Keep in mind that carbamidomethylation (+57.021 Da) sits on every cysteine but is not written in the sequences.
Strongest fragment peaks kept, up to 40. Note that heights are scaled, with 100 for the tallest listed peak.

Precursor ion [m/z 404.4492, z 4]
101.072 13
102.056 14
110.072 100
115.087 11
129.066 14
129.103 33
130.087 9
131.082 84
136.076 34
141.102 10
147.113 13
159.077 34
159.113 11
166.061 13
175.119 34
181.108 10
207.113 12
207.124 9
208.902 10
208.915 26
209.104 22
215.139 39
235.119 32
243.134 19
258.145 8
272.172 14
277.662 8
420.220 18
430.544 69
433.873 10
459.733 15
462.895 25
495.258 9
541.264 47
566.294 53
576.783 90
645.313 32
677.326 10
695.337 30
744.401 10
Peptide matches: {"AGPEHGGAGHGGPLSGTR": "90%"}
Modifications: none
Elemental formula: C66H103N25O23
Precursor mass error: +1.1 ppm
Backbone bonds with an ion: 5 of 17
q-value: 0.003
Marked peaks: y1 (175.119), y4 (420.220), y8 (744.401), y15++ (695.337), b2 (129.066), a2 (101.072), int LSG (258.145), imm(E) (102.056), imm(H) (110.072)

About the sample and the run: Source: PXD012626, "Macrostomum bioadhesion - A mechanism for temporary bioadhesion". The origin of the sample is Macrostomum lignano. The study identifies the proteins behind temporary adhesion in the flatworm Macrostomum lignano. Adhesive footprints from intact and tail-amputated worms, deglycosylated tail tissue, and lectin PNA pull-downs with blocked-lectin controls were analysed by LC-MS/MS after digestion with different proteases. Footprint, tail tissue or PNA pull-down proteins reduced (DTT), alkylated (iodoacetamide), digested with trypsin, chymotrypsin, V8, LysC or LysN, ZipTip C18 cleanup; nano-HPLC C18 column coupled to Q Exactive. The sample: strain: DV1; material: tail tissue; extract: deglycosylated. The proteins were cleaved with trypsin. The peptide ions were fragmented by HCD; the mass spectrometer was Q Exactive.